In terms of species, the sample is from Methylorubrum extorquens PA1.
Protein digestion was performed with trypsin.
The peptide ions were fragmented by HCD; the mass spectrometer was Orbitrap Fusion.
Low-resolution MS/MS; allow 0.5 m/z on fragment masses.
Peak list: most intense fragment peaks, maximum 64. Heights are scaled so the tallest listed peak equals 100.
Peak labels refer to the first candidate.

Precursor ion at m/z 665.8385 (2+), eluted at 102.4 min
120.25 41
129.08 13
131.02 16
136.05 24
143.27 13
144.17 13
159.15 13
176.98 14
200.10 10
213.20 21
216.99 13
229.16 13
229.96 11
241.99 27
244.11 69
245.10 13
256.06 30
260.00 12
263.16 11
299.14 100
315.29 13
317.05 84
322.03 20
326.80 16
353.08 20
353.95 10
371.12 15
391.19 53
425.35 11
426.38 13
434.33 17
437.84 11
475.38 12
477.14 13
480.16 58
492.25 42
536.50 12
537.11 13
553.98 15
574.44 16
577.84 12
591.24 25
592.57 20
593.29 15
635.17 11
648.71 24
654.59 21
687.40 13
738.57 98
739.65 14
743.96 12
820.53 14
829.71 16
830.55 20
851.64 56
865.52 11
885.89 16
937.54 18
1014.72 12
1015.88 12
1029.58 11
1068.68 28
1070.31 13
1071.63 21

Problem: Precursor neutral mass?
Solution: Result 1329.662 Da; calc: (m/z − 1.00728) × 2.

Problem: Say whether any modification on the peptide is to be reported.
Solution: Yes; carbamylation on the N-terminus.

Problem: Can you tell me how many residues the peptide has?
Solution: Residue count: 11.

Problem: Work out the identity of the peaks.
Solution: 244.11 -> y2 +PK, 391.19 -> y3 +F, 492.25 -> y4 +T, 591.24 -> y5 +V, 738.57 -> y6 +F, 851.64 -> y7 +L, 426.38 -> y7(2+), 1071.63 -> y9 +GY, 536.50 -> y9(2+), 159.15 -> b1 +(carb)-D, 260.00 -> b2 +T, 317.05 -> b3 +G, 480.16 -> b4 +Y, 593.29 -> b5 +L, 129.08 -> y1-H2O, 241.99 -> b2-H2O, 299.14 -> b3-H2O, 131.02 -> a1, 120.25 -> immonium F, 136.05 -> immonium Y, 739.65 -> y6 isotope

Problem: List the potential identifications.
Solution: (carb)-DTGYLFVTFPK 0.90